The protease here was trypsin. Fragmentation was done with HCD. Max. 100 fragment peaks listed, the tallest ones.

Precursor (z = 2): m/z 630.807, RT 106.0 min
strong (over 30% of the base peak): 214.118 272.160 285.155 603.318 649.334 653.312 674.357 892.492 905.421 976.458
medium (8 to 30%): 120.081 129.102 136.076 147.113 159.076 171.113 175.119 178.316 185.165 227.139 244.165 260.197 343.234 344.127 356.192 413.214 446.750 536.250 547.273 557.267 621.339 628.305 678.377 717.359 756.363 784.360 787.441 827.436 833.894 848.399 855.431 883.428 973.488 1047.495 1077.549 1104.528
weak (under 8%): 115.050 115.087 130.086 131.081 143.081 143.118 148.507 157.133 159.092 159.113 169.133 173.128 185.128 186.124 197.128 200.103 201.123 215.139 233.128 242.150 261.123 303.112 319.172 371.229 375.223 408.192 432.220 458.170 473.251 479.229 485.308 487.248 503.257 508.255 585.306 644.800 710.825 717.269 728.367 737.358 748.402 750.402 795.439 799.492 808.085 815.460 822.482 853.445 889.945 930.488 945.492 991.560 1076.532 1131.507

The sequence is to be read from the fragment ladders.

Precursor m/z 630.807, charge 2+, neutral mass 1259.599 Da.

From the C-terminus, the y series, with water plus one proton (19.018) as its origin:
y1 147.113: +128.095 = K
y2 260.197: +113.084 = L/I
y3 375.223: +115.026 = D
y5 603.318: +228.095 = a gap that may be D + L/I, or E + V, or M + P, or N + N (this step gives no order)
y6 717.359: +114.041 = N
y7 848.399: +131.040 = M
y8 905.421: +57.022 = G
y9 976.458: +71.037 = A
y10 1047.495: +71.037 = A
MH+ exceeds the last y ion by 213.11, corresponding to a gap that may be G + R, or N + V (this step gives no order)

Start at 1.007 (a proton) and follow the b series from the N-terminus:
b? 115.050: +114.043 = maybe N, or G + G
b? 214.118: +99.068 = V
b? 285.155: +71.037 = A
b? 356.192: +71.037 = A
b? 413.214: +57.022 = G

Putting the steps together: [114.043]VAAGMN[228.095]DLK. This is not a full sequence. L is written for L/I.

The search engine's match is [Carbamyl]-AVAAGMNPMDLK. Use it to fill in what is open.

- [Carbamyl]-A: calculated 114.043, observed 114.043
- PM: calculated 228.093, observed 228.095
Whole peptide: calculated 1259.600 Da, measured 1259.599.

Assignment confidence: good, 85%
What each peak is:
b2	214.12
y5	603.32
y8	905.42
b3	285.16
y9	976.46
y10	1047.50
y6	717.36
b5	413.21
b4	356.19
PMD internal	344.13
y7	848.40
y1-H2O	129.10
y1	147.11
y2	260.20
a2	186.12
VAA internal	242.15
b1	115.05
y3	375.22
AAG internal	200.10
NPMD internal	458.17
y1-NH3	130.09
y5-H2O	585.31
GMN internal	303.11